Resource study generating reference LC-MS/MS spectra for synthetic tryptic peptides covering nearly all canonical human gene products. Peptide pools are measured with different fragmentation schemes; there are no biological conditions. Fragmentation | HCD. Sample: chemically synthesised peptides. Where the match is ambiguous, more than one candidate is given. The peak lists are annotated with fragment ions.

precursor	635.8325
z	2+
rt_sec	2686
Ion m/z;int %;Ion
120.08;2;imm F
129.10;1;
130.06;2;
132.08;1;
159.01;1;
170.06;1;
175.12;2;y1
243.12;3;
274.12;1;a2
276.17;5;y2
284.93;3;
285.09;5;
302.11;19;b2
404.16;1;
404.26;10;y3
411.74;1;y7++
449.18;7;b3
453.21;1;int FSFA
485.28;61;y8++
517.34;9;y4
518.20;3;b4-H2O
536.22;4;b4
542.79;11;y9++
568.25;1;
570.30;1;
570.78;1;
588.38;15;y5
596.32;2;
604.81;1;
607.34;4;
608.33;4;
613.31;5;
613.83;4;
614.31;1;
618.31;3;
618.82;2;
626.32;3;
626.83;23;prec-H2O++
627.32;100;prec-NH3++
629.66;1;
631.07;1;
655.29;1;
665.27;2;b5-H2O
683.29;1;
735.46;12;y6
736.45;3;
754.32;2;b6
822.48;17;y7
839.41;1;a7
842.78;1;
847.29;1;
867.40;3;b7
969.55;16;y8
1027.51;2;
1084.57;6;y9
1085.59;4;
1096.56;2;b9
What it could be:
* WDFSFAIKTR 0.99
Mass error: -0.1 ppm
Order taken from the database: none